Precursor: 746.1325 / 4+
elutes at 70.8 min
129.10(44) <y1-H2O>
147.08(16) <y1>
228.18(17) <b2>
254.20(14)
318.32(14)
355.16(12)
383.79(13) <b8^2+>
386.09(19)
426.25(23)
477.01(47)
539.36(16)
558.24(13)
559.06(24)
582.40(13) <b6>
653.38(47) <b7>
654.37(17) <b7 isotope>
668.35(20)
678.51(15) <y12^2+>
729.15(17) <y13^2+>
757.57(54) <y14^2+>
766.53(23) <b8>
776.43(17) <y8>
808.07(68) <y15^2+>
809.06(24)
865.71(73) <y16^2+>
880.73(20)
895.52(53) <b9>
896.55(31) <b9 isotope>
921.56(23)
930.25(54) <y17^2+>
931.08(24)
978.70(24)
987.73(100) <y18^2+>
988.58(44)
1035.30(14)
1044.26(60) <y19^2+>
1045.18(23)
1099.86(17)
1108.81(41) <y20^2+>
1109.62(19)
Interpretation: KVPGVTAIELDEDTGTFRIYGESADAVK
Conf.: confident, 99%
Next best: nothing close
Mods: none; Chemical formula: C131H209N33O46; Theoretical neutral mass: 2980.5029 Da; Precursor mass error: -0.7 ppm; Matched intensity: 64%; From protein: RNA-binding protein FXR1 (FXR1, P51114); Residues: 246-273; Order not fixed by the main ion series: K1-V2, P3-T6, F17-Y20, G21-V27

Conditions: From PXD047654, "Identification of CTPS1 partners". The sample under study is from Homo sapiens. The sample: strain: HEK293T; material: cells; extract: GFP-Trap immunoprecipitate, on-bead tryptic digest. The sample was digested using trypsin. Instrument and fragmentation method: Orbitrap Fusion, HCD. Fragment tolerance: 0.5 m/z.